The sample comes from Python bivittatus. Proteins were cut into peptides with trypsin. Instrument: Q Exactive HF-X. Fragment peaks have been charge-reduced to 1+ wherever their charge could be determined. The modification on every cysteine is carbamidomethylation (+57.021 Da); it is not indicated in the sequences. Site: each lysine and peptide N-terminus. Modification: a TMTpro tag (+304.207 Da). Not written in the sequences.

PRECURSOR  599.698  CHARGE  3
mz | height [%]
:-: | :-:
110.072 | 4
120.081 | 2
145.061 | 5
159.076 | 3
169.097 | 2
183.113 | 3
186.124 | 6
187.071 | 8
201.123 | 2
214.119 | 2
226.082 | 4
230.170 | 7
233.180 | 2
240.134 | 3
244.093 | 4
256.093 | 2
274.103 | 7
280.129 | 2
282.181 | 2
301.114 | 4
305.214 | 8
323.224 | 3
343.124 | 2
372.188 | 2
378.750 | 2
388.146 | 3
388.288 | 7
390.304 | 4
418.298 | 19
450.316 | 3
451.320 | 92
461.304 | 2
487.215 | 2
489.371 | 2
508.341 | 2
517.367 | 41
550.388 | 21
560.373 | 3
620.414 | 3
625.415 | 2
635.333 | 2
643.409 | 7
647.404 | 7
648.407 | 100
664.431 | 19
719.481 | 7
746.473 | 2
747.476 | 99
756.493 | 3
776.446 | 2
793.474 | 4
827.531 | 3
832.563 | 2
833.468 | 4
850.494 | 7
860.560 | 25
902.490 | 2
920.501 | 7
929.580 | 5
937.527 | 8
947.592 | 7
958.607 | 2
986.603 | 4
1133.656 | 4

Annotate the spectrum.
  145.061 int SG
  159.076 int GE-28
  183.113 int LS-18
  186.124 int NV-28
  187.071 int GE
  201.123 int LS
  214.119 int NV
  226.082 int EN-18
  244.093 int EN
  256.093 int SGE-18
  274.103 int SGE
  301.114 int GEN
  305.214 cleaved tag
  388.146 int SGEN
  390.304 a1
  418.298 b1
  451.320 y1
  489.371 a2
  517.367 b2
  550.388 y2
  620.414 a3
  647.404 y3-17
  648.407 b3
  664.431 y3
  719.481 a4
  747.476 b4
  776.446 y4-17
  793.474 y4
  832.563 a5
  833.468 y5-17
  850.494 y5
  860.560 b5
  920.501 y6-17
  929.580 b6-18
  937.527 y6
  947.592 b6
  986.603 b7-18
  1133.656 b8

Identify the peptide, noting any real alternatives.
LVMVLSGENVK (confidence 0.99)

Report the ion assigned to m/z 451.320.
m/z 451.320 = y1; the last residue (K), charge 1+.

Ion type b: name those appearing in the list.
b1, b2, b3, b4, b5, b6 and b8.

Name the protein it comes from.
NADH dehydrogenase [ubiquinone] iron-sulfur protein 2, mitochondrial (NDUFS2, A0A9F2KV97), residues 92 to 102.

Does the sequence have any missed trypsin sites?
No.